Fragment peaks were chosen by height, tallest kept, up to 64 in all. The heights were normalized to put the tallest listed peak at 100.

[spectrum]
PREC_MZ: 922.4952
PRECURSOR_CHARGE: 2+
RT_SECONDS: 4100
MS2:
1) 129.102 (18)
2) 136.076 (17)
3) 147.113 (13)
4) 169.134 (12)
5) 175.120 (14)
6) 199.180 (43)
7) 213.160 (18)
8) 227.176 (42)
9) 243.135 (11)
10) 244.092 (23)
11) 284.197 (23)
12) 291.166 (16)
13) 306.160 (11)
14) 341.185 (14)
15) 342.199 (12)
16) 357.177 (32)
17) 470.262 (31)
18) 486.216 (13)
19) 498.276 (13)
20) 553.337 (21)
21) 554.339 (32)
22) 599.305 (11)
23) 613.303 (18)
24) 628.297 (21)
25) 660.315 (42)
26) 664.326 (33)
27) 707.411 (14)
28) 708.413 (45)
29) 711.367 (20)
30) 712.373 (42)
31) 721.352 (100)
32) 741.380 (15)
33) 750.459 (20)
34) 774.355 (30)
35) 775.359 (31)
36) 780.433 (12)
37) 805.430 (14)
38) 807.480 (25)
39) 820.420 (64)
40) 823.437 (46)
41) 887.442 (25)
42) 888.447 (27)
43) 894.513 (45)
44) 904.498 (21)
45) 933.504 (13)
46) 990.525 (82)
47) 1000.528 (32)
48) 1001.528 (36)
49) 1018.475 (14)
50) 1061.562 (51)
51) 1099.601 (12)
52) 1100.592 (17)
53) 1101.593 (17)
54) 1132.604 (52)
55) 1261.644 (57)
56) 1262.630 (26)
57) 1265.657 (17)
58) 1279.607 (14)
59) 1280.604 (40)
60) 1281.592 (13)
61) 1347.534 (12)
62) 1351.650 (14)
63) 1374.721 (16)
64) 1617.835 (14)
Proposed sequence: IIDQLEAAGIVGPFEGSK
Chance of being right: 0.99
Close rivals: n/a
Formula: C83H134N20O27 | Calculated mass: 1842.9727 Da | Mass error: +1.7 ppm | Bond coverage: 13 of 17 | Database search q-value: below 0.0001 | Precursor neutral mass: 1842.976 Da | Order not fixed by the main ion series: P13-E15, G16-S17
Ion assignments: {"129.102": "y1-H2O", "147.113": "y1", "199.180": "a2", "227.176": "b2", "291.166": "y3", "342.199": "b3", "357.177": "IDQ internal", "470.262": "b4", "486.216": "DQLE internal", "664.326": "y6", "721.352": "y7", "820.420": "y8", "933.504": "y9", "990.525": "y10", "1061.562": "y11", "1132.604": "y12", "1261.644": "y13", "1374.721": "y14"}

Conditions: The biological source of the sample is Maribacter sp. MAR_2009_72. The sample: strain: MAR_2009_72 (DSM 29384); material: cells; medium: HaHa_100V with 0.3 g/L casamino acids; treatment: galactose; dose: 2 g/L; time: harvest at OD600 0.25. The peptides result from digestion with trypsin. Instrument = Q Exactive HF; fragmentation = HCD.